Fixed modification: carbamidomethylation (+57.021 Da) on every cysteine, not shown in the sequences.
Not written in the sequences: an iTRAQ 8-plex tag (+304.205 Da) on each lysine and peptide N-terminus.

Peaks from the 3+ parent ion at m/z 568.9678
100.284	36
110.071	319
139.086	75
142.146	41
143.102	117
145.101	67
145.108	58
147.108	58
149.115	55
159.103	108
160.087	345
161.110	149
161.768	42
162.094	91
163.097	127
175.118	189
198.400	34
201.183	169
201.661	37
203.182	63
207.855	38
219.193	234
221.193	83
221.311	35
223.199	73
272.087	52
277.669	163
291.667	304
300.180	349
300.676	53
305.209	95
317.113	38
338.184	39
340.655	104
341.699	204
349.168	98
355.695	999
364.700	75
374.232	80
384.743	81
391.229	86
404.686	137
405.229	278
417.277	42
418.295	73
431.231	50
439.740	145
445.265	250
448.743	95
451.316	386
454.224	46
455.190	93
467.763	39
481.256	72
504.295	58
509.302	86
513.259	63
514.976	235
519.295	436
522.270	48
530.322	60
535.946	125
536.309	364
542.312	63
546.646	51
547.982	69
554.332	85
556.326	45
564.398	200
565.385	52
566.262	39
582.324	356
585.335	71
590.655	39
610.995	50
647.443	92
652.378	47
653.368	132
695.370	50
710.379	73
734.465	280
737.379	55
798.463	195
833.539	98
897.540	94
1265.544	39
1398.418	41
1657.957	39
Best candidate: S(ph)AHQVSM(ox)LK - near certain, 99%
Modified residues: phosphorylation on S1 and oxidation on M7 | Precursor error: -4.4 ppm | Backbone bonds with an ion: 5 of 8 | Neutral mass: 1703.882 Da
Ions assigned:
355.695 → b4-H3PO4^2
451.316 → y1
536.309 → prec-H3PO4^3
582.324 → b3-H3PO4
110.071 → imm. H
291.667 → b3-H3PO4^2
734.465 → y4-CH4SO
405.229 → b5-H3PO4^2
445.265 → b2-H3PO4
564.398 → y2
798.463 → y4
404.686 → b4^2
340.655 → b3^2
833.539 → y5-CH4SO
305.209 → intact tag
448.743 → b6-H3PO4^2
897.540 → y5
647.443 → y3-CH4SO
391.229 → y4-NH3^2
710.379 → b4-H3PO4
504.295 → y6-H2O^2
522.270 → b7-H3PO4^2
454.224 → b5^2

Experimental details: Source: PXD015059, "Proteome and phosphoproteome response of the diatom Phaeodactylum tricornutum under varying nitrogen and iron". Species sampled: Phaeodactylum tricornutum. Sample conditions: material: cells; fraction: fraction 2. MS instrument: LTQ Orbitrap Velos.